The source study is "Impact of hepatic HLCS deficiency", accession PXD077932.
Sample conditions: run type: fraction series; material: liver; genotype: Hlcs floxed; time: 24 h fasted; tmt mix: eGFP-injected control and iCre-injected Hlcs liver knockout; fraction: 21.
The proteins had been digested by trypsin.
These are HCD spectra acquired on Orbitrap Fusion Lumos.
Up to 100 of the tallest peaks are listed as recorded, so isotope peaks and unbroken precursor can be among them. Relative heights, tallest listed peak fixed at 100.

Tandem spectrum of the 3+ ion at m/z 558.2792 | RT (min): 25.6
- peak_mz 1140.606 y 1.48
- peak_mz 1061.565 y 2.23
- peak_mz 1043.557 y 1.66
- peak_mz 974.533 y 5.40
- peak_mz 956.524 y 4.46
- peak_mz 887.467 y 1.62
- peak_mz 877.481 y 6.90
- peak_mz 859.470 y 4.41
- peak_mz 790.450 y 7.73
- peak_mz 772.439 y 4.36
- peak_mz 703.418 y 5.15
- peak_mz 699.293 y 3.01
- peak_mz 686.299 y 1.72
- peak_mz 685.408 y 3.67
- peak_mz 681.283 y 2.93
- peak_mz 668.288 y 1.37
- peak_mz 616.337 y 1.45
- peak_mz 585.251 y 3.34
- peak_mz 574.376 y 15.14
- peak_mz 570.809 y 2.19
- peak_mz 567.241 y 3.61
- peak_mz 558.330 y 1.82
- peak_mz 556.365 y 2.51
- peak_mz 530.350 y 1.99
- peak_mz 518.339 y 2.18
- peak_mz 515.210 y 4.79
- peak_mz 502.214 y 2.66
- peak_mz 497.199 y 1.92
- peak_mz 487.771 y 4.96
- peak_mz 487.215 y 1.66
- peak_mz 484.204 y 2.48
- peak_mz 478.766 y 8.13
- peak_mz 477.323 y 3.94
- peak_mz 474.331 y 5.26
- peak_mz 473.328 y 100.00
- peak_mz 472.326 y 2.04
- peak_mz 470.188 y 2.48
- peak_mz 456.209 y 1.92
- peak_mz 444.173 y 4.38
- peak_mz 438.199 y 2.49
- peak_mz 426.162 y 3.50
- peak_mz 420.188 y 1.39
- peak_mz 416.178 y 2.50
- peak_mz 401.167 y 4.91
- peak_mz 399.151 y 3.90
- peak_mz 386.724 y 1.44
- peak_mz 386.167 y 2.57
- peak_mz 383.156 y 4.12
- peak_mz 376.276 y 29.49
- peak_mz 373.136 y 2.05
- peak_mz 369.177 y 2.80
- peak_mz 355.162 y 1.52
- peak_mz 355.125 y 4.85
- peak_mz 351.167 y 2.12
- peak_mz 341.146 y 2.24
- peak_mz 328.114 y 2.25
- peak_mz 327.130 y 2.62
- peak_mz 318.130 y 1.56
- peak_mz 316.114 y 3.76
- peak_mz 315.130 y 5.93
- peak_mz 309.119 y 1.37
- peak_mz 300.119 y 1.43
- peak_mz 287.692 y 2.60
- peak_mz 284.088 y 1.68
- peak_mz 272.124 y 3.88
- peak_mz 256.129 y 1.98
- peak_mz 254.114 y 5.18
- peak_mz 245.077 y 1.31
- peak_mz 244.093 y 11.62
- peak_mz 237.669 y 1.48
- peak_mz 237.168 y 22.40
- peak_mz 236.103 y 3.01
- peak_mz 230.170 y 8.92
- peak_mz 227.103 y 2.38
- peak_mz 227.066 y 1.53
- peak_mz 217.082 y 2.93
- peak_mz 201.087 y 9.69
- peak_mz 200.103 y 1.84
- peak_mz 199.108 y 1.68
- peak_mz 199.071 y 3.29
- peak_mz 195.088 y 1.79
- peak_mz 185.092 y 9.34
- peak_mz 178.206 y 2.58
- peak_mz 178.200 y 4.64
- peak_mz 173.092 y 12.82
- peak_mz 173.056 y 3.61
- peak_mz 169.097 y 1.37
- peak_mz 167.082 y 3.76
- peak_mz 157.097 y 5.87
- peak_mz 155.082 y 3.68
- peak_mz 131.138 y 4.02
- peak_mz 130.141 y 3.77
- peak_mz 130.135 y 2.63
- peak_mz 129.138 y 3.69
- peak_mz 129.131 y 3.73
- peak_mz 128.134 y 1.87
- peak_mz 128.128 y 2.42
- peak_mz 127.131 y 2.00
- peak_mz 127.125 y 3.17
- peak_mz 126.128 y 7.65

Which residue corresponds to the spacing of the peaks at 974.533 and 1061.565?
The gap equals 87.032 and corresponds to serine (S), which has a residue mass of 87.032.

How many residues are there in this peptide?
Residues: 15.

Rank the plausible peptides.
- AEDGAAPSPSSETPK[TMT6plex] (firm)

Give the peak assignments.
- reporter ion, 126.128
- reporter ion, 127.125
- reporter ion, 127.131
- reporter ion, 128.128
- reporter ion, 128.134
- reporter ion, 129.131
- reporter ion, 129.138
- reporter ion, 130.135
- reporter ion, 130.141
- reporter ion, 131.138
- internal PS-CO, 157.097
- internal PS-H2O, 167.082
- internal AP, 169.097
- internal DG, 173.056
- a2+, 173.092
- internal PS, 185.092
- internal SE-H2O, 199.071
- internal TP, 199.108
- internal GAA, 200.103
- b2+, 201.087
- internal SE, 217.082
- internal ED-H2O, 227.066
- intact tag, 230.170
- y2++, 237.168
- y2++ isotope, 237.669
- internal DGA, 244.093
- internal ED, 245.077
- internal SPS-H2O, 254.114
- internal APS, 256.129
- internal SPS, 272.124
- y3++, 287.692
- internal SET-H2O, 300.119
- internal DGAA, 315.130
- b3+, 316.114
- internal SET, 318.130
- b4-H2O+, 355.125
- internal PSPS, 369.177
- b4+, 373.136
- y1+, 376.276
- y5-H2O++, 386.724
- internal PSSE, 401.167
- a5+, 416.178
- b5-H2O+, 426.162
- b5+, 444.173
- internal PSPSS, 456.209
- y2+, 473.328
- y2+ isotope, 474.331
- y7-H2O++, 478.766
- a6+, 487.215
- y7++, 487.771
- b6-H2O+, 497.199
- internal PSSET, 502.214
- b6+, 515.210
- y3-H2O+, 556.365
- y9-H2O++, 570.809
- y3+, 574.376
- internal PSPSSE, 585.251
- b8-H2O+, 681.283
- y4-H2O+, 685.408
- b8+, 699.293
- y4+, 703.418
- y5-H2O+, 772.439
- y5+, 790.450
- y6-H2O+, 859.470
- y6+, 877.481
- y7-H2O+, 956.524
- y7+, 974.533
- y8-H2O+, 1043.557
- y8+, 1061.565
- y9-H2O+, 1140.606

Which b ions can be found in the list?
b2, b3, b4, b5, b6 and b8.

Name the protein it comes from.
Myristoylated alanine-rich C-kinase substrate (Marcks, P26645), residues 131 to 145.

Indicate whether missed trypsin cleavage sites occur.
Missed sites: 0.